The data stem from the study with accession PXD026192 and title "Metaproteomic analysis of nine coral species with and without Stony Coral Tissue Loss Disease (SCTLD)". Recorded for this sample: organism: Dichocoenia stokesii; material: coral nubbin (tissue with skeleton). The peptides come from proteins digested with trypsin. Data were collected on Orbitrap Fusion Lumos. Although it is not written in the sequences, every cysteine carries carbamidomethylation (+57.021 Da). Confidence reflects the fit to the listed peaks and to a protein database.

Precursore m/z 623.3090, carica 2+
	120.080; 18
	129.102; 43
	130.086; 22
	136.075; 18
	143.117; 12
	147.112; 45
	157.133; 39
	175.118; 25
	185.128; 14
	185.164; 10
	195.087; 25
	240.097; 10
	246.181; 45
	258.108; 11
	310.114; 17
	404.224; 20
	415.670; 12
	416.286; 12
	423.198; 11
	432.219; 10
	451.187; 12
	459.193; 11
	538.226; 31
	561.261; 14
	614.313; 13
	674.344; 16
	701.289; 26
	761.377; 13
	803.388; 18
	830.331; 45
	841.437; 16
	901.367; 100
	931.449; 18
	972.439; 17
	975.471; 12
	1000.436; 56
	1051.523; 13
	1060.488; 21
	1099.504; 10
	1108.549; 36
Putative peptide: HGDIDYEAVVK (99%)
Modifications: none
Formula: C55H84N14O19
Error: -0.2 ppm
Intensity explained: 65%
Precursor neutral mass: 1244.603 Da
Residues whose order the peaks leave open: none
Peak labels:
129.10 → y1-H2O
130.09 → y1-NH3
136.08 → imm(Y)
147.11 → y1
195.09 → b2
246.18 → y2
310.11 → b3
415.67 → b7++
416.29 → y4
423.20 → b4
451.19 → b8++
538.23 → b5
701.29 → b6
830.33 → b7
901.37 → b8
972.44 → a9
1000.44 → b9
1051.52 → y9
1099.50 → b10
1108.55 → y10